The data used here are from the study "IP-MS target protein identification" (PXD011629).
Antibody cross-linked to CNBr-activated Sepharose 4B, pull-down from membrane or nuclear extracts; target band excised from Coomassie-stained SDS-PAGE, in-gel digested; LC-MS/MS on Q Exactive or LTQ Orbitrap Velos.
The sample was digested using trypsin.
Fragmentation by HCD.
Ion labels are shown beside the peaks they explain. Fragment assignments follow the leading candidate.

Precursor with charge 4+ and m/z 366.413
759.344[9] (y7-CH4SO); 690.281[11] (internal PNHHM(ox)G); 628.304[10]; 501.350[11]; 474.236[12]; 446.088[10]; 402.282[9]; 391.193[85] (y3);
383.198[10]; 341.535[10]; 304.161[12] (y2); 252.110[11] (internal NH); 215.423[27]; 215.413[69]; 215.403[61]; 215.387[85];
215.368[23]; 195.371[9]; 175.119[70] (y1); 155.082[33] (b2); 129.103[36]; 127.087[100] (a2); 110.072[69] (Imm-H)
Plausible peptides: {"GPPNHHM(ox)GPMSER": "50%", "GPPNHHMGPM(ox)SER": "40%"}
Positional isomers that this scan does not fully resolve.
Protein: pre-mRNA 3' end processing protein WDR33 (WDR33, Q9C0J8)
Location: 961-973
Organism: Homo sapiens
Precursor neutral mass: 1461.623 Da